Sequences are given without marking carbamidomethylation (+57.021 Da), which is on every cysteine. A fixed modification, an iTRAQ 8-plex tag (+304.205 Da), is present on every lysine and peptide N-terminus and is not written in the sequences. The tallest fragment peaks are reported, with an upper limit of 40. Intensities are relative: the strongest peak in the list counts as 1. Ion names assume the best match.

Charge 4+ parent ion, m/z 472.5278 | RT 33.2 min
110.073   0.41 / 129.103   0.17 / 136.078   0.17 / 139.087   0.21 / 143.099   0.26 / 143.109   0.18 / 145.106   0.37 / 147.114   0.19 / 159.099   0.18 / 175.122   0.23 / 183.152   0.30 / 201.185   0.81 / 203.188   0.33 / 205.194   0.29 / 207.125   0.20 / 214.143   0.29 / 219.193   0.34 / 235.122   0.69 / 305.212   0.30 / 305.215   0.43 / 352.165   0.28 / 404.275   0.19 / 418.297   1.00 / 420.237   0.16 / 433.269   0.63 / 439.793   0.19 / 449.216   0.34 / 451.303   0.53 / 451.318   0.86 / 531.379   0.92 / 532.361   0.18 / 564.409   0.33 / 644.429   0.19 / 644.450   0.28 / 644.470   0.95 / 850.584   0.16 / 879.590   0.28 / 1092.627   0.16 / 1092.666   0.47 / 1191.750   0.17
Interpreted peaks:
175.122 → y1+ +R
433.269 → b1+ +Q
305.212 → intact tag
Plausible peptides:
  QFPILDDFKR	50%
  other	50%
Neutral mass: 1886.082 Da

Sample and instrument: The sample was sourced from Felis catus. Cats were orally infected with Toxoplasma gondii PRU cysts or given PBS, and six organs were harvested on day 7 post-infection. iTRAQ 8-plex proteomics compared infected and control cats in each organ. Recorded for this sample: time: 7 days post-infection. Cleavage enzyme: trypsin. Spectra were acquired on TripleTOF 5600.